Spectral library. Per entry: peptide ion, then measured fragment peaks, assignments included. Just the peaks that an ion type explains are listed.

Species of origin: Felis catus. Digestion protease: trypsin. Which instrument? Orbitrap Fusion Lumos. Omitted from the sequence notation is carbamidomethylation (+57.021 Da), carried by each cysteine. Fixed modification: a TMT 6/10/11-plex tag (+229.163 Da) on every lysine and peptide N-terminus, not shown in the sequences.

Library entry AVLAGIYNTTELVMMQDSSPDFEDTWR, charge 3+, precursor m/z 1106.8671
	104.05 [4%] <Imm-M>
	136.08 [27%] <Imm-Y>
	159.09 [5%] <Imm-W>
	175.12 [18%] <y1>
	185.09 [5%] <internal-SP>
	213.09 [10%] <internal-PD>
	216.10 [7%] <internal-NT>
	231.10 [11%] <internal-TE>
	260.11 [7%] <internal-MQ>
	263.09 [5%] <internal-MM>
	278.11 [15%] <internal-YN>
	301.21 [8%] <b1>
	361.20 [13%] <y2>
	375.13 [5%] <internal-MQD>
	400.27 [16%] <b2>
	462.25 [40%] <y3>
	513.36 [20%] <b3>
	577.27 [17%] <y4>
	584.40 [22%] <b4>
	641.42 [55%] <b5>
	706.31 [6%] <y5>
	726.51 [9%] <a6>
	754.50 [100%] <b6>
	853.38 [27%] <y6>
	917.56 [51%] <b7>
	1031.60 [20%] <b8>
	1065.46 [46%] <y8>
	1152.49 [18%] <y9>
	1239.53 [16%] <y10>
	1354.54 [10%] <y11>
	1362.74 [14%] <b11>
	1574.89 [6%] <b13>
ID confidence: 99%

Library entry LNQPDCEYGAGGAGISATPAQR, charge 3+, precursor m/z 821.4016
	101.07 [5%] <Imm-Q>
	102.05 [7%] <Imm-E>
	136.08 [40%] <Imm-Y>
	175.12 [14%] <y1>
	213.09 [8%] <internal-PD>
	230.17 [20%] <tag ion>
	243.11 [11%] <internal-NQ>
	286.15 [9%] <y2-NH3>
	290.08 [14%] <internal-CE>
	303.18 [9%] <y2>
	343.25 [10%] <b1>
	454.24 [13%] <y4-NH3>
	457.30 [14%] <b2>
	471.27 [35%] <y4>
	502.16 [10%] <internal-PDCE>
	557.36 [16%] <a3>
	572.32 [20%] <y5>
	585.35 [100%] <b3>
	643.35 [24%] <y6>
	730.38 [81%] <y7>
	797.43 [36%] <b5>
	843.47 [14%] <y8>
	900.49 [49%] <y9>
	957.46 [14%] <b6>
	1085.56 [26%] <y12>
	1086.51 [43%] <b7>
	1249.57 [18%] <b8>
ID confidence: 99%

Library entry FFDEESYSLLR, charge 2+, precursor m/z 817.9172
	102.05 [7%] <Imm-E>
	120.08 [18%] <Imm-F>
	136.07 [25%] <Imm-Y>
	175.12 [64%] <y1>
	201.12 [10%] <internal-SL>
	230.17 [100%] <tag ion>
	271.17 [10%] <y2-NH3>
	349.24 [20%] <a1>
	377.24 [29%] <b1>
	496.31 [13%] <a2>
	524.30 [15%] <b2>
	639.33 [60%] <b3>
	738.41 [28%] <y6>
	768.37 [16%] <b4>
	808.91 [24%] <precursor-H2O 2+>
	867.45 [18%] <y7>
	897.41 [33%] <b5>
	966.44 [19%] <b6-H2O>
	978.48 [7%] <y8-H2O>
	984.44 [46%] <b6>
	996.49 [66%] <y8>
	1111.52 [19%] <y9>
	1216.53 [24%] <b8-H2O>
	1234.54 [38%] <b8>
	1258.59 [45%] <y10>
ID confidence: 99%

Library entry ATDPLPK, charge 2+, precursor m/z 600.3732
	211.14 [1%] <internal-PL>
	230.17 [26%] <tag ion>
	273.21 [7%] <a1>
	301.21 [15%] <b1>
	374.26 [2%] <a2>
	376.27 [6%] <y1>
	402.25 [7%] <b2>
	473.33 [86%] <y2>
	499.27 [4%] <b3-H2O>
	517.28 [100%] <b3>
	586.41 [4%] <y3>
	591.37 [5%] <precursor-H2O 2+>
	614.33 [6%] <b4>
	665.45 [1%] <y4-H2O>
	683.46 [76%] <y4>
	699.42 [9%] <a5>
	727.42 [20%] <b5>
	780.48 [1%] <y5-H2O>
	798.49 [4%] <y5>
	899.54 [7%] <y6>
ID confidence: 99%

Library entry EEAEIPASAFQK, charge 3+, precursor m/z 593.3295
	102.05 [4%] <Imm-E>
	120.08 [22%] <Imm-F>
	141.10 [7%] <internal-PA-CO>
	159.08 [3%] <internal-AS>
	169.10 [11%] <internal-PA>
	230.17 [28%] <tag ion>
	238.12 [21%] <internal-PAS-H2O>
	244.16 [3%] <y2-NH3 2+>
	256.13 [8%] <internal-PAS>
	276.13 [3%] <internal-FQ>
	326.20 [3%] <y3 2+>
	327.17 [2%] <internal-PASA>
	331.22 [2%] <a1>
	359.21 [4%] <b1>
	359.25 [2%] <y1-NH3>
	376.27 [59%] <y1>
	434.20 [2%] <internal-SAFQ>
	460.26 [2%] <a2>
	480.28 [5%] <y7-H2O 2+>
	486.32 [3%] <y2-H2O>
	487.31 [13%] <y2-NH3>
	488.25 [6%] <b2>
	489.28 [7%] <y7 2+>
	504.33 [49%] <y2>
	559.29 [10%] <b3>
	651.40 [40%] <y3>
	660.34 [7%] <a4>
	688.33 [99%] <b4>
	722.44 [10%] <y4>
	773.42 [8%] <a5>
	792.44 [3%] <y5-NH3>
	801.42 [100%] <b5>
	809.47 [22%] <y5>
	880.51 [9%] <y6>
	959.54 [4%] <y7-H2O>
	969.51 [3%] <b7>
	977.56 [8%] <y7>
	1056.54 [3%] <b8>
	1127.57 [3%] <b9>
ID confidence: 99%